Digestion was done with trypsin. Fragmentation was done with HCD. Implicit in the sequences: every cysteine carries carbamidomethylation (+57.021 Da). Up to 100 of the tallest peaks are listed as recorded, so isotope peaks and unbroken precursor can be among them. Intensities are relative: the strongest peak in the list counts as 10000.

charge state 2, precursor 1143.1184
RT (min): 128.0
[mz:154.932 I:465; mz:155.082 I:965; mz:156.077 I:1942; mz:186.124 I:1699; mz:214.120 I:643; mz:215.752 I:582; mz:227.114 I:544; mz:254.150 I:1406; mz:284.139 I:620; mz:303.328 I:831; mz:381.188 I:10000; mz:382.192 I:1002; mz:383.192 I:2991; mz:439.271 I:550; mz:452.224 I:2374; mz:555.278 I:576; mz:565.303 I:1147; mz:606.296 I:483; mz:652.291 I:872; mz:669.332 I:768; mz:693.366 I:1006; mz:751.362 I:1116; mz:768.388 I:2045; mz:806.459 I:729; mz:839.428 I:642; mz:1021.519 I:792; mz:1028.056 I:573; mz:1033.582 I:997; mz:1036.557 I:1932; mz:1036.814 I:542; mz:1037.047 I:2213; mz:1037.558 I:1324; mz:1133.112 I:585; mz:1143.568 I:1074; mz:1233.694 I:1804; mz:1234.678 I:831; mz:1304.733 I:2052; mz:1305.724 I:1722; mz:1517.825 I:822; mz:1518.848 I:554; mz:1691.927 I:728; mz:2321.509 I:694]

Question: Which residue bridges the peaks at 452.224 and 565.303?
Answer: The peaks are 113.079 apart, matching leucine or isoleucine (L/I) with residue mass 113.084.

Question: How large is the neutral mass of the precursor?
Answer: Result 2284.222 Da; calc: (m/z − 1.00728) × 2.

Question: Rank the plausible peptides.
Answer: NVPGVETANVASLNLLQLAPGAH 99%

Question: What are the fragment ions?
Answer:
- internal PG, 155.08
- y1, 156.08
- a2, 186.12
- b2, 214.12
- y2, 227.11
- internal VPG, 254.15
- y3, 284.14
- y4, 381.19
- y4 iso1, 382.19
- internal PGVE, 383.19
- y5, 452.22
- internal PGVETA, 555.28
- y6, 565.30
- y7, 693.37
- b8-NH3, 751.36
- b8, 768.39
- y8, 806.46
- y21-NH3 2+, 1028.06
- y10, 1033.58
- y21 2+, 1036.56
- y12, 1233.69
- y13, 1304.73
- y15, 1517.83

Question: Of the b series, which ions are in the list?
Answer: b2 and b8.